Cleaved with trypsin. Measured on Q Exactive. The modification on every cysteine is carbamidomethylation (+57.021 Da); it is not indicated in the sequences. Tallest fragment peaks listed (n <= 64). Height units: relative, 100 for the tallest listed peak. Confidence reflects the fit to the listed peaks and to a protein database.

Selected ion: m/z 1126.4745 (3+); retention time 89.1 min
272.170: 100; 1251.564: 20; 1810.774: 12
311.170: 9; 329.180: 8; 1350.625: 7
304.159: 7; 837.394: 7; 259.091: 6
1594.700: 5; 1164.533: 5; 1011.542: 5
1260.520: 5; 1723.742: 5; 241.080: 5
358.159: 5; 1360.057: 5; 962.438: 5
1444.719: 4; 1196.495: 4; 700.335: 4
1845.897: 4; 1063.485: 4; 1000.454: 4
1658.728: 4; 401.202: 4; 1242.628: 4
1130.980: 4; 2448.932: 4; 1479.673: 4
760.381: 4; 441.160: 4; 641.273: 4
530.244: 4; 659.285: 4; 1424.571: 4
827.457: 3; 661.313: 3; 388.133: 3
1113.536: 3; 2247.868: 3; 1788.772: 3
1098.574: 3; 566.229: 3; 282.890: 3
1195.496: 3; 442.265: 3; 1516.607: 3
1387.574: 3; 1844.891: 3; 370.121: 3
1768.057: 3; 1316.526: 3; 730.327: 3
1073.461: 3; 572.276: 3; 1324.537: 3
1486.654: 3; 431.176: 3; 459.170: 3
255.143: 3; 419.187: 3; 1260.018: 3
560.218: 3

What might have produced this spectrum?
TAVEEEAEEEDDSGVEATEEDLYHQQGDPR
Estimated probability: 99%

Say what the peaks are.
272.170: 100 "y2"; 1251.564: 20 "unassigned"; 1810.774: 12 "unassigned"
311.170: 9 "unassigned"; 329.180: 8 "unassigned"; 1350.625: 7 "unassigned"
304.159: 7 "unassigned"; 837.394: 7 "y7"; 259.091: 6 "int EE"
1594.700: 5 "unassigned"; 1164.533: 5 "unassigned"; 1011.542: 5 "unassigned"
1260.520: 5 "y22²⁺+i"; 1723.742: 5 "unassigned"; 241.080: 5 "int EE-H2O"
358.159: 5 "int VEE"; 1360.057: 5 "y24²⁺"; 962.438: 5 "unassigned"
1444.719: 4 "unassigned"; 1196.495: 4 "unassigned"; 700.335: 4 "y6"
1845.897: 4 "unassigned"; 1063.485: 4 "unassigned"; 1000.454: 4 "y8"
1658.728: 4 "y14"; 401.202: 4 "b4"; 1242.628: 4 "unassigned"
1130.980: 4 "y20²⁺"; 2448.932: 4 "unassigned"; 1479.673: 4 "unassigned"
760.381: 4 "unassigned"; 441.160: 4 "unassigned"; 641.273: 4 "b6-H2O"
530.244: 4 "b5"; 659.285: 4 "b6"; 1424.571: 4 "y25²⁺"
827.457: 3 "unassigned"; 661.313: 3 "unassigned"; 388.133: 3 "int EEE"
1113.536: 3 "y9"; 2247.868: 3 "unassigned"; 1788.772: 3 "unassigned"
1098.574: 3 "unassigned"; 566.229: 3 "unassigned"; 282.890: 3 "unassigned"
1195.496: 3 "y21²⁺"; 442.265: 3 "unassigned"; 1516.607: 3 "unassigned"
1387.574: 3 "unassigned"; 1844.891: 3 "unassigned"; 370.121: 3 "int EEE-H2O"
1768.057: 3 "unassigned"; 1316.526: 3 "unassigned"; 730.327: 3 "b7"
1073.461: 3 "y19²⁺"; 572.276: 3 "y5"; 1324.537: 3 "y23²⁺"
1486.654: 3 "y12"; 431.176: 3 "int EATE"; 459.170: 3 "int EEEA"
255.143: 3 "y2-NH3"; 419.187: 3 "unassigned"; 1260.018: 3 "y22²⁺"
560.218: 3 "unassigned"